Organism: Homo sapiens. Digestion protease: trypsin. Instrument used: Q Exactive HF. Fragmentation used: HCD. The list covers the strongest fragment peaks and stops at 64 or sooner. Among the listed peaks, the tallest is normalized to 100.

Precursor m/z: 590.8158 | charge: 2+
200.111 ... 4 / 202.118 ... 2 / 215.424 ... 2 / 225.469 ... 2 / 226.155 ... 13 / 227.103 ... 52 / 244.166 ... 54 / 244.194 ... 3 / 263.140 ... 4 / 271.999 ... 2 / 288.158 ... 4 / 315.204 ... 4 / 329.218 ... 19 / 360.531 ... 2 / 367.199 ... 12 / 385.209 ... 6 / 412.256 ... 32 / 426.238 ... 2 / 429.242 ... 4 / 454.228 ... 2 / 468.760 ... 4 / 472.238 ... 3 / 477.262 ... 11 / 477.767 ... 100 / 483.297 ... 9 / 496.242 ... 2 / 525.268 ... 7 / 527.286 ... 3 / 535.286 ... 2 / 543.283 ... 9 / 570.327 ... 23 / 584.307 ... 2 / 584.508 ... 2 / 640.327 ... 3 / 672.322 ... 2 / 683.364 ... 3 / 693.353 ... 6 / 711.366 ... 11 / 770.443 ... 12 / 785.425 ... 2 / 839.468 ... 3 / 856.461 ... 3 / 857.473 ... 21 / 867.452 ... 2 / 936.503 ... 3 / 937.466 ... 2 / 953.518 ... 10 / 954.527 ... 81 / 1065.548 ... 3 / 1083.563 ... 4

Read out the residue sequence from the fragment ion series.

Charge 2+ and m/z 590.8158 put the neutral mass of the precursor at 1179.617 Da.

The y-ion series, read from the C-terminus, with a start of 19.018 (water plus a proton):
y2 244.166: +225.148 = a gap (could be K + P, in either order)
y3 315.204: +71.038 = A
y4 412.256: +97.052 = P
y5 483.297: +71.041 = A
y6 570.327: +87.030 = S
y 770.443: +200.116 = a gap (could be L/I + S, or T + V, in either order)
y 857.473: +87.030 = S
y 954.527: +97.054 = P
y 1083.563: +129.036 = E
Whole peptide (MH+) minus the last y ion: 97.06 = P

b series, reading in from the N-terminus, initial value a proton (1.007):
b2 227.103: +226.096 = a gap (could be E + P, in either order)
b 937.466: +710.363 = an unresolved gap
Between the last b ion and the whole peptide (MH+ - H2O): 225.15 = a gap (could be K + P, in either order)

Result: PEPS<gap 200.116>SAPA<gap 225.148>, incomplete where a mass is shown.

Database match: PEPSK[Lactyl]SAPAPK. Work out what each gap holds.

K[Lactyl] weighs 200.116, for the gap of 200.116.
PK weighs 225.148, for the gap of 225.148.
Its calculated mass is 1179.614 Da, and the precursor gives 1179.617.

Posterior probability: 0.90
What each peak is: y9++ 477.767, y9 954.527, y2 244.166, b2 227.103, y4 412.256, y6 570.327, y8 857.473, y2-H2O 226.155, PSK[Lactyl]-H2O internal 367.199, y7 770.443, y5 483.297, PSK[Lactyl] internal 385.209, y3 315.204, SK[Lactyl] internal 288.158, y9-H2O++ 468.760, y10 1083.563, y8++ 429.242, PSK[Lactyl]SAP internal 640.327, PSK[Lactyl]S internal 472.238, y8-H2O 839.468, b9 937.466